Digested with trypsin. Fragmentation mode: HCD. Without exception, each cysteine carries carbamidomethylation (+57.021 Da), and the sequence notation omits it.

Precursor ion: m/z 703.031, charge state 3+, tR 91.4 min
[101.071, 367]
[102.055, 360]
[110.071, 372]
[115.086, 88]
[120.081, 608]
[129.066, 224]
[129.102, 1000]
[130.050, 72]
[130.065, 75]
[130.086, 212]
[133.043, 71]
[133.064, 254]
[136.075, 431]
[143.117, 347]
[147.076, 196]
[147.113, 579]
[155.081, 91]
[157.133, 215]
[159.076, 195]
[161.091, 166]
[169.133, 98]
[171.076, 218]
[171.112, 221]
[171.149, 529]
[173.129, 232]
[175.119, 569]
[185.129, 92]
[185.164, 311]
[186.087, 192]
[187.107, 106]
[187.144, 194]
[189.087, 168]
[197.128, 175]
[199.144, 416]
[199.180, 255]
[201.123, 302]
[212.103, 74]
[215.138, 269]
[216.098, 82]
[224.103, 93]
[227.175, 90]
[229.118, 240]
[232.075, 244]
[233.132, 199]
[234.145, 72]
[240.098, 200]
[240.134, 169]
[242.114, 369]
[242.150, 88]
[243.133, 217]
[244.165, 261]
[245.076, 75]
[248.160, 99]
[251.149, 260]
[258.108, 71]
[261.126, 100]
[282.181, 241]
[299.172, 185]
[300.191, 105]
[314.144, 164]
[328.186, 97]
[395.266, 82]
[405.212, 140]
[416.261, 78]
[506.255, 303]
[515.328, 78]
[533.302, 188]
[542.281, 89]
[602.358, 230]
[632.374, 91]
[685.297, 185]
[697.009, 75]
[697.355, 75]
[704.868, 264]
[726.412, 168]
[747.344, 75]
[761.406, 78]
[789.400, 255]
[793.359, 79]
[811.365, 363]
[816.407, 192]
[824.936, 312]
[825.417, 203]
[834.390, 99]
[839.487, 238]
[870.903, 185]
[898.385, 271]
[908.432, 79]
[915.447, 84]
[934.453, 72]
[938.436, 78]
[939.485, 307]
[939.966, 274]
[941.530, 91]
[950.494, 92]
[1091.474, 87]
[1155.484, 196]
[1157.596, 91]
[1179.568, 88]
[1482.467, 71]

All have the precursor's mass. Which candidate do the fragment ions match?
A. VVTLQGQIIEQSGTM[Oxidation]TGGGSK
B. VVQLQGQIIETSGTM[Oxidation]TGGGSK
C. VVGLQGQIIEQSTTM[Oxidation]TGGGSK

Answer: A

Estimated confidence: 0.99
Ions assigned: 101.071 = imm(Q); 102.055 = imm(E); 129.102 = y1-H2O; 130.086 = y1-NH3; 147.113 = y1; 171.149 = a2; 199.144 = b2; 216.098 = internal TGG; 234.145 = y2; 282.181 = b3-H2O; 299.172 = internal LQG; 300.191 = b3; 314.144 = internal QGQ; 395.266 = b4-H2O; 405.212 = y5; 506.255 = y6; 697.355 = precursor-NH3+++; 726.412 = b7; 793.359 = y9-H2O; 811.365 = y9; 834.390 = y10-CH4SO; 839.487 = b8; 898.385 = y10; 1155.484 = y12